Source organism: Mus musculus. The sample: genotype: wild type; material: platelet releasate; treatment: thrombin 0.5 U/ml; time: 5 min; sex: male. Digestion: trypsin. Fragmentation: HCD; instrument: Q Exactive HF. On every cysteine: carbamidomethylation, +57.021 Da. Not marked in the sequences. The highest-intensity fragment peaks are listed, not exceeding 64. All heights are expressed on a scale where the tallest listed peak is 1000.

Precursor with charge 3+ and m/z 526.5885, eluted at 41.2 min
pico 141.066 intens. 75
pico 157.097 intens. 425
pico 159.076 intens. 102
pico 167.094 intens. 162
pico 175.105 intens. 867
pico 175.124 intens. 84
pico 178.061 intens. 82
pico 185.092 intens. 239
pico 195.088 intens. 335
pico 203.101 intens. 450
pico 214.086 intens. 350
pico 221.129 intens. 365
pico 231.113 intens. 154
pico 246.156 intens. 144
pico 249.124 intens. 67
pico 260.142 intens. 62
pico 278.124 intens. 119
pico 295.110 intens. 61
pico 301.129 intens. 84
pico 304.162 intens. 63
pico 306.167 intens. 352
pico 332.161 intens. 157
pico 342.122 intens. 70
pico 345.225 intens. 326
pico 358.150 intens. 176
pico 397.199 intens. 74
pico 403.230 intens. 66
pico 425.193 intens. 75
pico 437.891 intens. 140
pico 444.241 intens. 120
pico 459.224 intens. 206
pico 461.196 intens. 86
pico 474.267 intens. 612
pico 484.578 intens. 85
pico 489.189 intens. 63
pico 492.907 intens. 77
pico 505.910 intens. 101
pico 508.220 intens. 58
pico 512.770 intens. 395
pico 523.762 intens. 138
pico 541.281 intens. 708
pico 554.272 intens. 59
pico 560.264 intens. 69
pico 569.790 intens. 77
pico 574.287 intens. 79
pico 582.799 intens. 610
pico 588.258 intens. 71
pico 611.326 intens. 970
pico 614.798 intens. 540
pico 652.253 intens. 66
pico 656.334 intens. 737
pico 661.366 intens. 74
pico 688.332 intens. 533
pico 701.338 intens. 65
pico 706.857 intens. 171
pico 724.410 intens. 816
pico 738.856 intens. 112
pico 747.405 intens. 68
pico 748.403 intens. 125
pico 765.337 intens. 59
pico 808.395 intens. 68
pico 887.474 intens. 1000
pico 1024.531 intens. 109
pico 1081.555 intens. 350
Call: TTFM[Oxidation]GHYLHEVAR
Confidence: almost certain
Other possibilities: -
Formula: C70H104N20O20S | Error: -1.3 ppm | Intensity explained: 80% | Backbone bonds with an ion: 11 of 12 | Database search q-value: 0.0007 | Species: Mus musculus | Termini: one end was not made by the enzyme | Order not shown by the fragments: A12-R13
Labelled peaks: 167.094: GH-CO internal, 175.105: a2+, 185.092: b2-H2O+, 195.088: GH internal, 203.101: b2+, 221.129: TF-CO internal, 231.113: TF-H2O internal, 246.156: y2+, 249.124: TF internal, 295.110: FM[Oxidation] internal, 301.129: HY internal, 306.167: y5++, 332.161: b3-H2O+, 342.122: M[Oxidation]GH internal, 345.225: y3+, 358.150: GHY internal, 444.241: y7++, 459.224: y11+++, 474.267: y4+, 489.189: FM[Oxidation]GH internal, 492.907: y12+++, 512.770: y8++, 541.281: y9++, 582.799: y10-CH4SO++, 611.326: y5+, 614.798: y10++, 656.334: y11-CH4SO++, 688.332: y11++, 706.857: y12-CH4SO++, 724.410: y6+, 738.856: y12++, 887.474: y7+, 1024.531: y8+, 1081.555: y9+